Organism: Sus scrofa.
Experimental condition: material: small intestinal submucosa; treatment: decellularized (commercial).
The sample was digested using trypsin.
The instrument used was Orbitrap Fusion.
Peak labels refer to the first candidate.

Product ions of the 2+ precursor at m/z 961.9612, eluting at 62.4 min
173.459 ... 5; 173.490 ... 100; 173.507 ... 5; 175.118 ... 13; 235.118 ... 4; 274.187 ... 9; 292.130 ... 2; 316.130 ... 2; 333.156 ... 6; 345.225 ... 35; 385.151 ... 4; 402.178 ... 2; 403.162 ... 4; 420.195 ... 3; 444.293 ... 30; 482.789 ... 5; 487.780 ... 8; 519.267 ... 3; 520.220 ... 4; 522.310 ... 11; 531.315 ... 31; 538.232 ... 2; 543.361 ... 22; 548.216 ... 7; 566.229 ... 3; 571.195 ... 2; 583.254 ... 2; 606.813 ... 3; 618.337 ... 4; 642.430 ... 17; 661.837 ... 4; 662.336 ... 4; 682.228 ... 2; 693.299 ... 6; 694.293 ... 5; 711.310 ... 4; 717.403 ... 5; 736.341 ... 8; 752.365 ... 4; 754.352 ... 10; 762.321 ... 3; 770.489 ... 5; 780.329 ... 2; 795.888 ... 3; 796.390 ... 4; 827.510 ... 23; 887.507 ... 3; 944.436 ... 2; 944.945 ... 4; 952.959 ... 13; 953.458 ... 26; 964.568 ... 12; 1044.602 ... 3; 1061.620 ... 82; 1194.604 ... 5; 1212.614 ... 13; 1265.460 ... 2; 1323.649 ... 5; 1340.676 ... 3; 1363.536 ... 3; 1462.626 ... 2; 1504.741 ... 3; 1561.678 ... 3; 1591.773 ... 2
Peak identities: y1 (175.118) | y2 (274.187) | y3 (345.225) | y4 (444.293) | y5 (543.361) | y6 (642.430) | y7 (770.489) | y8 (827.510) | y9 (964.568) | y9^2 (482.789) | y10 (1061.620) | y10^2 (531.315) | y11 (1212.614) | y11^2 (606.813) | y12 (1340.676) | y13^2 (752.365) | y14^2 (795.888) | b3 (333.156) | b5 (583.254) | b6 (711.310) | y10-NH3 (1044.602) | y12-NH3 (1323.649) | b3-NH3 (316.130) | b4-H2O (402.178) | b4-NH3 (403.162) | b5-NH3 (566.229) | b6-H2O (693.299) | b12-NH3 (1363.536) | b14-NH3 (1561.678) | prec-H2O^2 (952.959) | prec-NH3^2 (953.458) | internal PH (235.118) | internal YQ (292.130) | internal PHGQV (519.267) | internal PHGQVV (618.337) | y14^2 isotope (796.390)
Peptide matches:
- QGFSYQC[+47.9847]PHGQVVVAVR, 0.90
Modifications: trioxidation on C7
Bond coverage: 14 of 16
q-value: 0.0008
Neutral mass: 1921.908 Da